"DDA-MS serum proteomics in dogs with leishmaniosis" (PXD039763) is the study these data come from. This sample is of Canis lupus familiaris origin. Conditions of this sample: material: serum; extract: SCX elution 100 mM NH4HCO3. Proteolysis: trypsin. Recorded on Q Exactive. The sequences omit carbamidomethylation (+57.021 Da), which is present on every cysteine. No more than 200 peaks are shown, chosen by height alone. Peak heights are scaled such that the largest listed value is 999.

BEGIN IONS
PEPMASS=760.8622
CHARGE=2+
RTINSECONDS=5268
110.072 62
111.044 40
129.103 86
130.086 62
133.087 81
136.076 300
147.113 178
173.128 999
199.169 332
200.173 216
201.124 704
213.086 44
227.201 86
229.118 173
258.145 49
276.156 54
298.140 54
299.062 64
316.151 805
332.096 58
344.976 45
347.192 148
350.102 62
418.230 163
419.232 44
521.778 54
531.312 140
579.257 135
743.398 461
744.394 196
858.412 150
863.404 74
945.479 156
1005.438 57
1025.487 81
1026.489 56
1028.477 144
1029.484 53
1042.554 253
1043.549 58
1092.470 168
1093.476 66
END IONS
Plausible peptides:
1. SLDLSM(+15.99)DPDLAAEK, 99%
Modifications: oxidation on M6
Elemental formula: C63H105N15O26S
Theoretical neutral mass: 1519.7076 Da
Precursor error: +1.5 ppm
Intensity explained: 61%
Protein: Angiotensinogen (AGT, A0A8C0NFU3)
Residues: 290-303
Observed mass: 1519.710 Da
Peaks accounted for: 129.103 [y1-18], 130.086 [y1-17], 147.113 [y1], 173.128 [a2], 201.124 [b2], 213.086 [DP internal], 229.118 [LD internal], 258.145 [y2-18], 276.156 [y2], 298.140 [b3-18], 316.151 [b3], 347.192 [y3], 350.102 [SM(+15.99)D internal], 418.230 [y4], 419.232 [y4+i], 531.312 [y5], 743.398 [y7], 858.412 [y8]